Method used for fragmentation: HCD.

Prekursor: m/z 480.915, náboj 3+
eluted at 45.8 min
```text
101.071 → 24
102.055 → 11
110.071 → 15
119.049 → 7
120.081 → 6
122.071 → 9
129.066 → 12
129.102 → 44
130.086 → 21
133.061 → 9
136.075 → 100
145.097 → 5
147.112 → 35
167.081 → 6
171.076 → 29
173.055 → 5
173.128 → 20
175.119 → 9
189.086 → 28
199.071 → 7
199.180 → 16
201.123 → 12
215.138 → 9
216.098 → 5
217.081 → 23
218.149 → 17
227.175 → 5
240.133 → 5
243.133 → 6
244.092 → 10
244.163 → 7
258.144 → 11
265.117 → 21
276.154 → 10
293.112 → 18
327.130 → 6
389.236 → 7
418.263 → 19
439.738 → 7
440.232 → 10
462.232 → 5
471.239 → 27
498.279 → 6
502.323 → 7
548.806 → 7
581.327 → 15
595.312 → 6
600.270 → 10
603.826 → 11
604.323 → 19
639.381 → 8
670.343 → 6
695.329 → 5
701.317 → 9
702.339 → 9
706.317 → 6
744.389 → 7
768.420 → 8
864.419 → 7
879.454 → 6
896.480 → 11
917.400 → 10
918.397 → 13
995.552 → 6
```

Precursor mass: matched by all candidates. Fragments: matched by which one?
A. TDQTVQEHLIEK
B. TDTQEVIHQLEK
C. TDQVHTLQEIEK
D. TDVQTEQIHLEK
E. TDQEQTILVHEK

TDQTVQEHLIEK, option A. Matching the b and y ions to the spectrum gives 12 for A, 7 for B, 7 for C, 7 for D and 5 for E.

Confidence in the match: 99%
Peak identities: {"129.102": "y1-H2O", "147.112": "y1", "189.086": "a2", "101.071": "imm Q", "217.081": "b2", "130.086": "y1-NH3", "604.323": "y10-NH3++", "110.071": "imm H", "896.480": "y7", "258.144": "y2-H2O", "603.826": "y10-H2O++", "102.055": "imm E", "440.232": "y7-NH3++", "276.154": "y2", "768.420": "y6", "639.381": "y5", "502.323": "y4", "389.236": "y3", "199.071": "b2-H2O", "548.806": "y9++", "439.738": "y7-H2O++", "995.552": "y8", "879.454": "y7-NH3", "327.130": "b3-H2O", "498.279": "y8++", "670.343": "y11++"}